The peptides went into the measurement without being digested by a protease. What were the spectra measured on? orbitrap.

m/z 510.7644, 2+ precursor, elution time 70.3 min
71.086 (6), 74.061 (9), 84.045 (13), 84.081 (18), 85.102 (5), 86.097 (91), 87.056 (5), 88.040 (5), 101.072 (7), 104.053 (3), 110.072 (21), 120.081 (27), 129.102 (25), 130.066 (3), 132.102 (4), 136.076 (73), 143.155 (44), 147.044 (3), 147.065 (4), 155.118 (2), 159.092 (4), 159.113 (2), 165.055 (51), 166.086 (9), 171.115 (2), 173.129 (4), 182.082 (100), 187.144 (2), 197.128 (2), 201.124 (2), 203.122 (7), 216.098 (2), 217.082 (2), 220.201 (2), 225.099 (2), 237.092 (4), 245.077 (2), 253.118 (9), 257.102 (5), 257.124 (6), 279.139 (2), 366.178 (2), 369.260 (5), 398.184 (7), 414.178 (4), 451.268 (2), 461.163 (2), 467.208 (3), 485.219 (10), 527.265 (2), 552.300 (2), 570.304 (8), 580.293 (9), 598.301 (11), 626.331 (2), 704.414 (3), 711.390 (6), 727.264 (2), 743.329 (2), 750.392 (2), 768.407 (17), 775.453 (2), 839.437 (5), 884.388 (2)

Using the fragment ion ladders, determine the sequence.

Precursor: m/z 510.7644; charge: 2+; neutral mass: 1019.514 Da.

b ions read from the N-terminal end; the starting point is a proton (1.007):
b? 398.184: +397.177 = a gap, not read here
b? 485.219: +87.035 = S
b? 598.301: +113.082 = L/I
b? 711.390: +113.089 = L/I
b? 768.407: +57.017 = G
b? 839.437: +71.030 = A
MH+ less water exceeds the last b ion by 163.07, corresponding to Y

These singly charged ions give only part of the sequence: <397.177>SLLGAY. I and L are not distinguished.

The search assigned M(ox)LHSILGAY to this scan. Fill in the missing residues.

397.177 = M(ox)LH (calculated 397.178)
Whole peptide: calculated 1019.511 Da, measured 1019.514.

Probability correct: 99%
What each peak is: [(182.08, "y1"), (253.12, "y2"), (398.18, "b3"), (485.22, "b4"), (598.30, "b5"), (711.39, "b6"), (768.41, "b7"), (839.44, "b8"), (197.13, "b2-64"), (467.21, "b4-18"), (580.29, "b5-18"), (704.41, "b7-64"), (750.39, "b7-18"), (570.30, "a5"), (171.12, "LG internal"), (173.13, "SI-28 internal"), (201.12, "SI internal"), (225.10, "HS internal"), (451.27, "LHSI internal"), (86.10, "Imm-L/I"), (104.05, "Imm-M"), (110.07, "Imm-H"), (136.08, "Imm-Y")]